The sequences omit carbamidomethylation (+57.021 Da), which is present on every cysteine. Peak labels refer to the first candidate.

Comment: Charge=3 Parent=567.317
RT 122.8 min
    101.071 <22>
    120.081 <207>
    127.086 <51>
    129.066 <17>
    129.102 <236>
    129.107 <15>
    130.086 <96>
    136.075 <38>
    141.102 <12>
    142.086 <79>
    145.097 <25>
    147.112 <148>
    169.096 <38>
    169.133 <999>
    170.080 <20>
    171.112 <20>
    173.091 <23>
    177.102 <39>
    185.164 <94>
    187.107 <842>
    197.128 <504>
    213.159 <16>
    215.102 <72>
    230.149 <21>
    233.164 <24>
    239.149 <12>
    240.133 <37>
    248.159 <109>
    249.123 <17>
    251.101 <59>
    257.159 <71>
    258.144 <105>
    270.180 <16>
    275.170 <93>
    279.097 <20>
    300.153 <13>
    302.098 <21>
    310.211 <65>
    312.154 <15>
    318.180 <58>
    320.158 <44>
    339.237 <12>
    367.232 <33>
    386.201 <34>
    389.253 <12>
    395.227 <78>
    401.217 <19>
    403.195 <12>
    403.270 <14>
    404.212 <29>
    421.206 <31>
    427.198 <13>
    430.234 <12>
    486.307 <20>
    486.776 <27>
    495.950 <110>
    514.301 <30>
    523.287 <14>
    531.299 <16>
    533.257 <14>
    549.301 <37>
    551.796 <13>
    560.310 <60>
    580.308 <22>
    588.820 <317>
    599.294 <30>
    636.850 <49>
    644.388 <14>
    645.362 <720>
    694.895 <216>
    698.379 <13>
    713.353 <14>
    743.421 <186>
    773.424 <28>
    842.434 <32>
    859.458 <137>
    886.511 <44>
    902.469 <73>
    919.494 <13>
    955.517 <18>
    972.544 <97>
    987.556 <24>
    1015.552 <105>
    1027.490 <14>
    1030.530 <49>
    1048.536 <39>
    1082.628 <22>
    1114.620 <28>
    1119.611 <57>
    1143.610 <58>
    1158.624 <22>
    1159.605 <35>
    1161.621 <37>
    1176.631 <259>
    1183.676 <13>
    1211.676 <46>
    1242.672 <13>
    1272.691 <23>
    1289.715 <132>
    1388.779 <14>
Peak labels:
147.112 → y1 +K
275.170 → y2 +Q
404.212 → y3 +E
533.257 → y4 +E
859.458 → y7 +GRL
430.234 → y7++
972.544 → y8 +I
486.776 → y8++
1119.611 → y9 +F
560.310 → y9++
1176.631 → y10 +G
588.820 → y10++
1289.715 → y11 +I
645.362 → y11++
1388.779 → y12 +V
694.895 → y12++
743.421 → y13++ +P
495.950 → y13+++
215.102 → b2 +DV
312.154 → b3 +P
129.102 → y1-H2O
130.086 → y1-NH3
257.159 → y2-H2O
258.144 → y2-NH3
386.201 → y3-H2O
842.434 → y7-NH3
955.517 → y8-NH3
551.796 → y9-NH3++
1158.624 → y10-H2O
1159.605 → y10-NH3
580.308 → y10-NH3++
1272.691 → y11-NH3
636.850 → y11-NH3++
187.107 → a2
169.133 → VP-CO internal
171.112 → IG internal
185.164 → VI-CO internal
197.128 → VP internal
213.159 → VI internal
270.180 → VIG internal
310.211 → PVI internal
318.180 → IGF internal
367.232 → PVIG internal
514.301 → PVIGF internal
101.071 → immonium Q
120.081 → immonium F
Rank 1: DVPVIGFIGRLEEQK (confidence 99%)
Monoisotopic mass: 1698.9305 Da
Bond coverage: 11 of 14

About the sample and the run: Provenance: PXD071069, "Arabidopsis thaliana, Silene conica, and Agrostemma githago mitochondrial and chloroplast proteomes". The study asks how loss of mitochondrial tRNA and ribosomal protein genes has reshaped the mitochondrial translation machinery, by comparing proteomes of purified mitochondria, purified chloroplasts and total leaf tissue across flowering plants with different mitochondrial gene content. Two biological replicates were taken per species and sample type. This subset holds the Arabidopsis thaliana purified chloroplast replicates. Sample conditions: organism: Arabidopsis thaliana; strain: Col-0; material: purified chloroplasts from rosette leaves; time: about 9 weeks after sowing; medium: potting mix, short day (10 h light); extract: PreOmics iST lysis, S-trap tryptic digest. Digestion of the proteins employed trypsin. Fragmentation: HCD; instrument: Q Exactive HF.